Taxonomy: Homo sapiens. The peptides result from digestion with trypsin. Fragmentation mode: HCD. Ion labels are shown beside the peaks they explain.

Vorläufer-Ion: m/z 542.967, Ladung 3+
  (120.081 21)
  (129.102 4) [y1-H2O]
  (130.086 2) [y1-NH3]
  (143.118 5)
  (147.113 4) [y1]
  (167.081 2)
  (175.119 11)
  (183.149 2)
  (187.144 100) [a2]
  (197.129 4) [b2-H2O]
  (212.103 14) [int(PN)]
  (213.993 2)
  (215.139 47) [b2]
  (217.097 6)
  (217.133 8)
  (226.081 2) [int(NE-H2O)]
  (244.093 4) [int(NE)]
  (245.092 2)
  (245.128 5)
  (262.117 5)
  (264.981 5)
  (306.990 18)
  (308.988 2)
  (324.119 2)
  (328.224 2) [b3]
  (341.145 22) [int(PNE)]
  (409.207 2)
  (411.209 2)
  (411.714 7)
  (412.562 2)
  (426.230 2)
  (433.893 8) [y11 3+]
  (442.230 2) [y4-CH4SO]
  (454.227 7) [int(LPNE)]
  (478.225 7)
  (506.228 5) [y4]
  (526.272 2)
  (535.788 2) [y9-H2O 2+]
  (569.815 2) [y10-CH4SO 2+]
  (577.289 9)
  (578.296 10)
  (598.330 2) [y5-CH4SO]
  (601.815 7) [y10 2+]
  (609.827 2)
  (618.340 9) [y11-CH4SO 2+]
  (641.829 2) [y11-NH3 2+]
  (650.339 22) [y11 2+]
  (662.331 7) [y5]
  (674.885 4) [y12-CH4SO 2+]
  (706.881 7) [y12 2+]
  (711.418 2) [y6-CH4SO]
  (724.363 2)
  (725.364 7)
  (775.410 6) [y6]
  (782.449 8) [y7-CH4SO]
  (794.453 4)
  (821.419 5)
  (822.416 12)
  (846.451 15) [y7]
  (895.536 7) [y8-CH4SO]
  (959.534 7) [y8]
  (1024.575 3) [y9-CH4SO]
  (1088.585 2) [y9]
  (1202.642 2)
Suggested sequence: TLLPNEIAIRPM(ox)DK - 99%
PTMs: oxidation on M12; Calculated mass: 1625.8811 Da; Bonds covered: 10 of 13